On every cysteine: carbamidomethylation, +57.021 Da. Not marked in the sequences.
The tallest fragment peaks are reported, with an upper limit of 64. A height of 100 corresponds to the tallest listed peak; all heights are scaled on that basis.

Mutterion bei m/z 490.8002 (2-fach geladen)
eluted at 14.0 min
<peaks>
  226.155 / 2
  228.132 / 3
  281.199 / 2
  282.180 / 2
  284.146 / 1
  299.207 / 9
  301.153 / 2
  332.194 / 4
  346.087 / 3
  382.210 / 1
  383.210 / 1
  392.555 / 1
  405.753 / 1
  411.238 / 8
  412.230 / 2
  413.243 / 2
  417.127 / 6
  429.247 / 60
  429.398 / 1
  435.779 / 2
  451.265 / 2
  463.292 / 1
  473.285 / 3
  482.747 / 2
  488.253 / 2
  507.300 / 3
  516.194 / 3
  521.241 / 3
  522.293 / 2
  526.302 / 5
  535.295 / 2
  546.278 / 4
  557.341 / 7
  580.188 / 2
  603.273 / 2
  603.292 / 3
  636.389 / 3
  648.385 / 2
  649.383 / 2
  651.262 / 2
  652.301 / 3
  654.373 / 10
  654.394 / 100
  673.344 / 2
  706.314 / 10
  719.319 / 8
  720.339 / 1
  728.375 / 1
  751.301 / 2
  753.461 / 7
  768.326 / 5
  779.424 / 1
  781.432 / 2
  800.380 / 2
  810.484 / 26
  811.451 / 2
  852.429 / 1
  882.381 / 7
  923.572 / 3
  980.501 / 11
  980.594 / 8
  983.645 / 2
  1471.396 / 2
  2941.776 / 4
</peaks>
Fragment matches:
int PK: 226.16
b3: 228.13
y4: 332.19
y5: 429.25
int PKPGA: 451.27
y6: 557.34
y7: 654.39
y8: 753.46
y9: 810.48
y10: 923.57
precursor: 980.59
Peptide: GLGVPKPGAGK, probability 99%
Mods: none; Chemical formula: C44H77N13O12; Monoisotopic mass: 979.5815 Da; Mass error: +4.5 ppm; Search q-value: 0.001; Observed mass: 979.586 Da; Order not fixed by the main ion series: G8-K11

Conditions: The origin of the sample is Adineta vaga. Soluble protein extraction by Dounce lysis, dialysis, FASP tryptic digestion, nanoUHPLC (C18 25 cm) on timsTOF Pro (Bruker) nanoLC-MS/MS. Conditions of this sample: material: whole animal soluble protein extract. The protease used was trypsin. The spectra were recorded on timsTOF Pro.